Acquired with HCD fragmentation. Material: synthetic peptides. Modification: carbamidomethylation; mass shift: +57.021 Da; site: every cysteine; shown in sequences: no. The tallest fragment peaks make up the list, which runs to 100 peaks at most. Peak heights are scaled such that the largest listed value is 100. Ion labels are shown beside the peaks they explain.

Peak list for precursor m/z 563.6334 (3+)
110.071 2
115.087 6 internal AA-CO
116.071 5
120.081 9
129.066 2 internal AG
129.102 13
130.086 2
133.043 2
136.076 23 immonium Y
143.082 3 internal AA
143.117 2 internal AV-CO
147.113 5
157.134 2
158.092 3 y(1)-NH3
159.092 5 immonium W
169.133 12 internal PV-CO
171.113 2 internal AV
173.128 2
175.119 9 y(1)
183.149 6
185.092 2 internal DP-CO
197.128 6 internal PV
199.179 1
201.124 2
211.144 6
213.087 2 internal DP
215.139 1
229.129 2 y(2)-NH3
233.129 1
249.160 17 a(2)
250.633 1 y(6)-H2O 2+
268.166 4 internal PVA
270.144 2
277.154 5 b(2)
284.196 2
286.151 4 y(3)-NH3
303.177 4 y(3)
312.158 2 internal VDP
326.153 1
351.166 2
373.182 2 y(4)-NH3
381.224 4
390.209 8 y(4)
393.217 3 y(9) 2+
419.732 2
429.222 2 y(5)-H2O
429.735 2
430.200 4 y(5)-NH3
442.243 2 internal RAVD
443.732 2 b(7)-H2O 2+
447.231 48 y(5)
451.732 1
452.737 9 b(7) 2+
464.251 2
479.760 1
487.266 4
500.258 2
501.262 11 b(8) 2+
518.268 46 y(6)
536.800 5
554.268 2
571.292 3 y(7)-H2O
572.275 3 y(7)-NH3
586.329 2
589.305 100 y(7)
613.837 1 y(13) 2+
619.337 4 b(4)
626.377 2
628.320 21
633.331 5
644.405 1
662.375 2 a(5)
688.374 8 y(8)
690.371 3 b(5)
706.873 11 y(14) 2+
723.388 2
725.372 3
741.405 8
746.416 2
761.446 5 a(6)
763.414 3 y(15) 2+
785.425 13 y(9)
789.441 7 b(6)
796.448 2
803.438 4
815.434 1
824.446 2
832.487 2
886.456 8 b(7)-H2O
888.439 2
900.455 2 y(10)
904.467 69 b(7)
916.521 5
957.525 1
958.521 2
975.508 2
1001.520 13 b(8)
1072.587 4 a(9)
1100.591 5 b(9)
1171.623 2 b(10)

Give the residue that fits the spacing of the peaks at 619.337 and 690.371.
The residue mass of alanine (A) is 71.037, which matches the gap of 71.034.

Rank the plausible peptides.
YLWRAVDPVAAGSGAR (confidence 0.99)

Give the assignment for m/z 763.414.
The peak at m/z 763.414 belongs to y(15) 2+, i.e. the last 15 residues (LWRAVDPVAAGSGAR), charge 2+.